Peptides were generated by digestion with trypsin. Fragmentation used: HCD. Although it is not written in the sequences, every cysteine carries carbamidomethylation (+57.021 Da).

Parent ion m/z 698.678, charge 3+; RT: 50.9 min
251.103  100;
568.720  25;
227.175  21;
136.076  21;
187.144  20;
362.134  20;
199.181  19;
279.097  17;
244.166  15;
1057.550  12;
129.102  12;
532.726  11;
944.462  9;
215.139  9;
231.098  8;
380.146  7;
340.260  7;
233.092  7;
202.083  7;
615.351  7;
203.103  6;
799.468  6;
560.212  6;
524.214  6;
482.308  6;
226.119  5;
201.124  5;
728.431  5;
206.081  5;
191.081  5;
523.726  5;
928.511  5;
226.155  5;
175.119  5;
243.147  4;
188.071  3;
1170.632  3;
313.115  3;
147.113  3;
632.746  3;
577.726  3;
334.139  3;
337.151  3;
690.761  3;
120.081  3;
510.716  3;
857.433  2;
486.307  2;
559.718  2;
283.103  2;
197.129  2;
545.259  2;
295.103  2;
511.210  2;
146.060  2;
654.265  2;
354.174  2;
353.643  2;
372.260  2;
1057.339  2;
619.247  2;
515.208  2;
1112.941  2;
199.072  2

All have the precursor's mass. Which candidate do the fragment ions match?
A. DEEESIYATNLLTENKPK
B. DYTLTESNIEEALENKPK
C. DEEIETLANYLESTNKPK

(B)

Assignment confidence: 0.99
Ions assigned: 129.102 -> y1-18, 136.076 -> immonium Y, 147.113 -> y1, 187.144 -> int. TL-28, 197.129 -> int. TL-18, 202.083 -> int. SN, 203.103 -> int. TE-28, 215.139 -> int. TL, 226.155 -> y2-18, 231.098 -> int. TE, 243.147 -> int. NK, 244.166 -> y2, 251.103 -> a2, 279.097 -> b2, 362.134 -> b3-18, 372.260 -> y3, 380.146 -> b3, 486.307 -> y4, 615.351 -> y5, 728.431 -> y6, 799.468 -> y7, 928.511 -> y8, 1057.550 -> y9, 1170.632 -> y10